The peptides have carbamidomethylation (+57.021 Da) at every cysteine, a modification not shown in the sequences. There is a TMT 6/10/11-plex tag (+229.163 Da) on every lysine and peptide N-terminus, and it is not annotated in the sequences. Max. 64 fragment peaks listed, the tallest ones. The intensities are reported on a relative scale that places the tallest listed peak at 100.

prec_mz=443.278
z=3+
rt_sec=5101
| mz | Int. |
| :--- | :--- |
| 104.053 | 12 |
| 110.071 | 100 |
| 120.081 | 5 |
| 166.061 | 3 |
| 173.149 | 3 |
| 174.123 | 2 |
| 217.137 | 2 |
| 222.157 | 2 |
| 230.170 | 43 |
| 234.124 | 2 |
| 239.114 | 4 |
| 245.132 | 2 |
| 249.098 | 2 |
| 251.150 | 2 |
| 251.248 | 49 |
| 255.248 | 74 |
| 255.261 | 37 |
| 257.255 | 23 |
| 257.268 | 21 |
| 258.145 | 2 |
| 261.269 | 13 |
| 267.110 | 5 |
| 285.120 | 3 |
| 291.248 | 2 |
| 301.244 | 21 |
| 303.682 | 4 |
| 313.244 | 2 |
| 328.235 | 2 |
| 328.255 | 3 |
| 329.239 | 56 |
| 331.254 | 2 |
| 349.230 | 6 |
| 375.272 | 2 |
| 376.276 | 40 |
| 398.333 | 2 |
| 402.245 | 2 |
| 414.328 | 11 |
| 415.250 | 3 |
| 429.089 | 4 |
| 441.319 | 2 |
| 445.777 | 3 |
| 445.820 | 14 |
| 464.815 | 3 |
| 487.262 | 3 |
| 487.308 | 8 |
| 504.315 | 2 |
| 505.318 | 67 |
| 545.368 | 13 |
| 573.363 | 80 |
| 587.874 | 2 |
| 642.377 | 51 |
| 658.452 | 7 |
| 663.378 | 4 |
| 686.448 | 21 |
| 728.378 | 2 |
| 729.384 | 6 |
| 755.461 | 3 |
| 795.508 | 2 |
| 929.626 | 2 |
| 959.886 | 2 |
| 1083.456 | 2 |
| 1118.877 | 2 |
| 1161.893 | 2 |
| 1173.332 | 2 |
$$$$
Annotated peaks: y1 376.28 | y2 505.32 | y3 642.38 | y4 755.46 | b1 329.24 | b3 573.36 | b4 686.45 | y2-H2O 487.31 | a1 301.24 | a2 414.33 | a3 545.37 | a4 658.45 | int LM-CO 217.14 | int HE-CO 239.11 | int LM 245.13 | int HE-H2O 249.10 | int LH 251.15 | int HE 267.11 | imm(M) 104.05 | imm(H) 110.07 | intact tag 230.17
Shortlist:
* VLMLHEK (98%)
Theoretical neutral mass: 1326.8099 Da
Backbone bonds with an ion: 5 of 6
Organism: Cyprinodon variegatus

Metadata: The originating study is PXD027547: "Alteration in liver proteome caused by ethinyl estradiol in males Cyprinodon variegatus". The sample was prepared from Cyprinodon variegatus. Sample details: run type: fraction series; material: liver; sex: male; TMT mix: 5 ethinyl estradiol 100 ng/L pools and 5 solvent control (DMSO) pools; time: 7 days exposure. The protein sample was treated with trypsin for digestion. Data acquired on LTQ Orbitrap Elite.